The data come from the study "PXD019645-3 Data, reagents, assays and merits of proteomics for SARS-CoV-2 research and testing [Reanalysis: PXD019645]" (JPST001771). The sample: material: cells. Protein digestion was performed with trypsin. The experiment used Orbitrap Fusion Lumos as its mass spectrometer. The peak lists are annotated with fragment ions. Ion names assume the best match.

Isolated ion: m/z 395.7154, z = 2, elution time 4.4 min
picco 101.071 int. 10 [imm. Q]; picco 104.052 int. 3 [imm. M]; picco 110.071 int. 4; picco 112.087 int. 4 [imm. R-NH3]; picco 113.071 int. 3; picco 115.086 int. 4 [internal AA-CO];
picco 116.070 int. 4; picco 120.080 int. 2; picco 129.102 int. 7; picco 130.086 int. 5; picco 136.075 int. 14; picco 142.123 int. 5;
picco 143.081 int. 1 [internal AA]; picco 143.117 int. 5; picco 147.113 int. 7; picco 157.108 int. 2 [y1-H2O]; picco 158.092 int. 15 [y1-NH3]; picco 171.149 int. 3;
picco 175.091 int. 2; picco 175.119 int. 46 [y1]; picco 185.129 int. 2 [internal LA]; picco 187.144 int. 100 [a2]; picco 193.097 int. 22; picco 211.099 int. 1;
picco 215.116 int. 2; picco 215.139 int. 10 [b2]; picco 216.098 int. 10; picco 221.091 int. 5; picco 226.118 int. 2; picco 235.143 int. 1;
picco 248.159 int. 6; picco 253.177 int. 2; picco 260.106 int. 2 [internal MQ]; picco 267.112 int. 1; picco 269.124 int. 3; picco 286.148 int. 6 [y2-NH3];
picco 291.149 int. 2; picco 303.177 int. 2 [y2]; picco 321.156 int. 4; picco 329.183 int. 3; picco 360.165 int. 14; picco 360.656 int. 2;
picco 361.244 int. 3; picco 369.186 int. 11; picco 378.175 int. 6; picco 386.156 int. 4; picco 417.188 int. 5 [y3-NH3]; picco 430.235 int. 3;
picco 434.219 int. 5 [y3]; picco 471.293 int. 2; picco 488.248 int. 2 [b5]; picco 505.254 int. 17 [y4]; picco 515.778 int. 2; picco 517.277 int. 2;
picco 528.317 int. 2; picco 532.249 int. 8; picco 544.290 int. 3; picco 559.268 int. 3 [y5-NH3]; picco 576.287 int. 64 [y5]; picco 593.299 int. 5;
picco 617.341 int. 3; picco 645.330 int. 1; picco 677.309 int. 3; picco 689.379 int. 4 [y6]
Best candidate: TLAAMQR
Confidence: 99%
PTMs: none
Monoisotopic mass: 789.4167 Da
Precursor mass error: -0.6 ppm
Matched intensity: 61%
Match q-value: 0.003